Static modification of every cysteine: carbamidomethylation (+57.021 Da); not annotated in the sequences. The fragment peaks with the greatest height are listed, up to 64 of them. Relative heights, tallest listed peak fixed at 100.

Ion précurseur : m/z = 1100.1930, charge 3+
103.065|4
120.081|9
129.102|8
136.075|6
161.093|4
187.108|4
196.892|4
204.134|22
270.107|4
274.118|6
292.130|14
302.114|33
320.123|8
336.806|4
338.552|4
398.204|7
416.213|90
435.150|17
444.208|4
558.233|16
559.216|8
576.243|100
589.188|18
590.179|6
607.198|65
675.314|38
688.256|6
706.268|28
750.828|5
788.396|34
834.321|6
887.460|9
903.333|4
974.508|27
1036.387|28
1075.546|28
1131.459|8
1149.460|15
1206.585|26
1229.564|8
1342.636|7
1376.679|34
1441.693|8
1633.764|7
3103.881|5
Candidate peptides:
- (+42.01)-NYDGDVQSDILAQGFGSLGLMTSVLVCPDGK - 90%
Modified residues: acetylation on the N-terminus | Molecular formula: C142H224N36O50S2 | Calculated monoisotopic mass: 3297.5533 Da | Precursor mass error: +1.2 ppm | Backbone bonds with an ion: 17 of 30 | Species: Homo sapiens
Ions assigned: 204.134 is y2; 416.213 is y4; 576.243 is y5; 675.314 is y6; 788.396 is y7; 887.460 is y8; 974.508 is y9; 1075.546 is y10; 1206.585 is y11; 1376.679 is y13; 320.123 is b2; 435.150 is b3; 607.198 is b5; 706.268 is b6; 834.321 is b7; 1036.387 is b9; 1149.460 is b10; 129.102 is y1-H2O; 187.108 is y2-NH3; 398.204 is y4-H2O; 558.233 is y5-H2O; 559.216 is y5-NH3; 302.114 is b2-H2O; 589.188 is b5-H2O; 590.179 is b5-NH3; 688.256 is b6-H2O; 903.333 is b8-H2O; 1131.459 is b10-H2O; 292.130 is a2; 270.107 is internal-PDG; 444.208 is internal-QSDI; 120.081 is immonium F; 136.075 is immonium Y

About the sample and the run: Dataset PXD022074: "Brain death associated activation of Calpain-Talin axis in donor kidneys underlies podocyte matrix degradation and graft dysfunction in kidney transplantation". Source organism: Homo sapiens. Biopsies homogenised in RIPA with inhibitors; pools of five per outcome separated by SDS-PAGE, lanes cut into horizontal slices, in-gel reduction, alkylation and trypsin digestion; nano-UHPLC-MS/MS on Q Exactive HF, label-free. The sample: run type: fraction series; material: kidney cortex biopsy, pooled; fraction: gel slice 14. The sample was digested using trypsin. Run on Q Exactive HF.